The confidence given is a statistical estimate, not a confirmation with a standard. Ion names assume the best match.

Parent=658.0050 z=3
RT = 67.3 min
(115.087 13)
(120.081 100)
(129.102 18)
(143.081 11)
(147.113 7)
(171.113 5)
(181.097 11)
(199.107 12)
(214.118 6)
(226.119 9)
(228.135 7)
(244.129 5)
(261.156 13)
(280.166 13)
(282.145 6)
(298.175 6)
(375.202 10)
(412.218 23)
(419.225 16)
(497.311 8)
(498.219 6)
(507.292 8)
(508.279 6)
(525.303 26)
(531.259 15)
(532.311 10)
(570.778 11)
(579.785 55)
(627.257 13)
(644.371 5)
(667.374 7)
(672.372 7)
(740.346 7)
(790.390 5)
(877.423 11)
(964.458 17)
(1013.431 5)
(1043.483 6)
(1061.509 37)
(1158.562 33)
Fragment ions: 147.113 = y1; 261.156 = y2; 419.225 = y4; 532.311 = y5; 790.390 = y7; 877.423 = y8; 964.458 = y9; 1061.509 = y10; 531.259 = y10++; 1158.562 = y11; 579.785 = y11++; 143.081 = b2; 667.374 = b7; 129.102 = y1-H2O; 244.129 = y2-NH3; 570.778 = y11-H2O++; 115.087 = a2; 171.113 = internal-LG; 181.097 = internal-PT-H2O; 199.107 = internal-PT; 214.118 = internal-VN; 228.135 = internal-NL; 280.166 = internal-PTV-H2O; 282.145 = internal-PPS; 298.175 = internal-PTV; 375.202 = internal-NLF; 412.218 = internal-PTVN; 498.219 = internal-PPSSE; 525.303 = internal-PTVNL; 627.257 = internal-PPSSEE; 672.372 = internal-PTVNLF; 120.081 = immonium F
What it could be:
  AAPTVNLFPPSSEELGTNK (confidence 0.99)
Modified residues: none | Calculated mass: 1970.9949 Da | Mass error: -0.9 ppm | Matched intensity: 91% | Cleavages seen: 11 of 18 | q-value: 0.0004 | Observed mass: 1970.993 Da | Order not shown by the fragments: P3-L7, G16-T17

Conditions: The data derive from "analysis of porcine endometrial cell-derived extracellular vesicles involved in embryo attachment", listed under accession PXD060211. The sample analysed here came from Sus scrofa domesticus. The sample: strain: primary endometrial cells; material: extracellular vesicles from cell culture medium; medium: DMEM without fetal bovine serum. Proteins were cut into peptides with trypsin. Mass spectrometer used: Q Exactive.